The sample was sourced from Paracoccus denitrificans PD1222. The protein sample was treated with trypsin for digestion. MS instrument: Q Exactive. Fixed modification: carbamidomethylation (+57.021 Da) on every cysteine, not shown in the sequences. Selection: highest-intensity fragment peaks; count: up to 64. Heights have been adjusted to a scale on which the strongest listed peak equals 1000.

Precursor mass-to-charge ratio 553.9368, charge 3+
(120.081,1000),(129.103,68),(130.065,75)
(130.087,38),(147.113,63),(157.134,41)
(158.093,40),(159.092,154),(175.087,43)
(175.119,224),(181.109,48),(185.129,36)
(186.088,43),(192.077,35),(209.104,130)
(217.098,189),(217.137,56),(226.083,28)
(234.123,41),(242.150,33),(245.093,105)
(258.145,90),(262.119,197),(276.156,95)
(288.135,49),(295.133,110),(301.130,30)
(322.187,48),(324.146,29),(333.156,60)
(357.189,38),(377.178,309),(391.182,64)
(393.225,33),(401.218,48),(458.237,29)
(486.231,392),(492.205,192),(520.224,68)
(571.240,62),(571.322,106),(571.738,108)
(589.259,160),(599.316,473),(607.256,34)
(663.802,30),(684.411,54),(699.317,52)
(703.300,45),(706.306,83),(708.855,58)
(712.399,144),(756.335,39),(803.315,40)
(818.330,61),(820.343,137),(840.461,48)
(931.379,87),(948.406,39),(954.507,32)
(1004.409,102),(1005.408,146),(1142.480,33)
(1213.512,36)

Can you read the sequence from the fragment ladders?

The precursor at m/z 553.9368 with charge 3+ has a neutral mass of 1658.789 Da.

y series, C-terminal residue first, counted from water plus a proton (19.018):
y1 147.113: +128.095 = K
y2 276.156: +129.043 = E
y3 391.182: +115.026 = D
y4 520.224: +129.042 = E
y5 706.306: +186.082 = W
y6 820.343: +114.037 = N
y7 948.406: +128.063 = Q
Step from the last y ion to MH+: 711.39 = a gap (residues unknown)

Series: b; read from: N-terminus; start: a proton (1.007):
b(n) 357.189: +356.182 = a gap (residues unknown)
b(n) 486.231: +129.042 = E
b(n) 599.316: +113.085 = L/I
b(n) 712.399: +113.083 = L/I
b(n) 840.461: +128.062 = Q
b(n) 954.507: +114.046 = N

These steps get as far as [gap 356.182]ELLQNWEDEK, leaving the gaps open. I and L are not distinguished.

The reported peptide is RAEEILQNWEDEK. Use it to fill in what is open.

356.182: RAE, 356.181 by calculation
Total: 1658.790 Da calculated, 1658.789 Da from the precursor.

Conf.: high
Fragment annotation: 147.113 -> y1; 276.156 -> y2; 391.182 -> y3; 520.224 -> y4; 706.306 -> y5; 820.343 -> y6; 948.406 -> y7; 357.189 -> b3; 486.231 -> b4; 599.316 -> b5; 712.399 -> b6; 840.461 -> b7; 954.507 -> b8; 129.103 -> y1-H2O; 130.087 -> y1-NH3; 258.145 -> y2-H2O; 803.315 -> y6-NH3; 931.379 -> y7-NH3; 458.237 -> a4; 571.322 -> a5; 159.092 -> imm W